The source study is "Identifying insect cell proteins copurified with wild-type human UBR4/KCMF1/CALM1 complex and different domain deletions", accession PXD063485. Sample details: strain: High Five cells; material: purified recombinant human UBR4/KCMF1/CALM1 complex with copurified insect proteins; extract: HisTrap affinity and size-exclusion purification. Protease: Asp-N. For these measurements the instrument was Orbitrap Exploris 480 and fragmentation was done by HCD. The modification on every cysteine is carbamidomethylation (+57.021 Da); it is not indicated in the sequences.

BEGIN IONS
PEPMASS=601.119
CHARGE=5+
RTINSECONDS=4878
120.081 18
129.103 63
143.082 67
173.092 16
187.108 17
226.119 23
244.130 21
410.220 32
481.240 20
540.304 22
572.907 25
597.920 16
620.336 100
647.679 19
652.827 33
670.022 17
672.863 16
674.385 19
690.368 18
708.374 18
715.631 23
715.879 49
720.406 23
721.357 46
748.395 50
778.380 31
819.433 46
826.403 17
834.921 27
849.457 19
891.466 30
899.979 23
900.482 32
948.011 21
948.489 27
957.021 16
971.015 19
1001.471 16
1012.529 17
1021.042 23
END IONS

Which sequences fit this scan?
1) AATAGHEKIVEILLNHGADIEAQSERTK, confident

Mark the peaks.
129.103: y1-H2O+, 143.082: b2+, 173.092: internal-AT, 226.119: b3-H2O+, 244.130: b3+, 410.220: y7++, 481.240: y13+++, 620.336: y5+, 647.679: b19+++, 652.827: y12++, 708.374: y19+++, 721.357: y13++, 748.395: y6+, 778.380: y14++, 819.433: y7+, 826.403: y15-NH3++, 834.921: y15++, 891.466: y16++, 948.011: y17++, 971.015: b19++, 1012.529: y18++

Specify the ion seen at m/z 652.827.
Identity of m/z 652.827: y12++ - the last 12 residues (GADIEAQSERTK), charge 2+.